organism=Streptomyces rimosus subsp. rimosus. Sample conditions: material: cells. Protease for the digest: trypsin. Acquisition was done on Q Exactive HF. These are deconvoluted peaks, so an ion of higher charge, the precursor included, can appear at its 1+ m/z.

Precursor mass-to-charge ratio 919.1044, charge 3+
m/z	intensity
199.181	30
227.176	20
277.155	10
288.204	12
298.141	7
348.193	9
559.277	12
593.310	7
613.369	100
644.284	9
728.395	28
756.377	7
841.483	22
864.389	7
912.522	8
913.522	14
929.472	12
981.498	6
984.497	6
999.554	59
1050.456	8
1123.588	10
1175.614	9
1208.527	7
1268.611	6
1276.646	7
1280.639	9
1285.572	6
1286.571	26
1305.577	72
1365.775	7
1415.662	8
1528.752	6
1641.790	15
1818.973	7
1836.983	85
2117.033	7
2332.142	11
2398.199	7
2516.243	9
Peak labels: {"277.155": "b2", "298.141": "internal-PEA", "348.193": "b3", "644.284": "y13-H2O++", "864.389": "y8", "929.472": "b9", "1050.456": "y10", "1208.527": "y12", "1280.639": "b12", "1305.577": "y13"}
Best candidate: LYAINPEAGFFGVAPGTGEDTNANAMK
Est. probability: 90%
Monoisotopic mass: 2754.2959 Da | Precursor error: -1.7 ppm | Matched intensity: 21% | Cleavages seen: 8 of 26 | Protein's organism: Streptomyces rimosus | Precursor neutral mass: 2754.291 Da | Order taken from the database: L1-Y2, I4-G9, F10-G12, V13-A14, G16-T17, G18-E19, D20-K27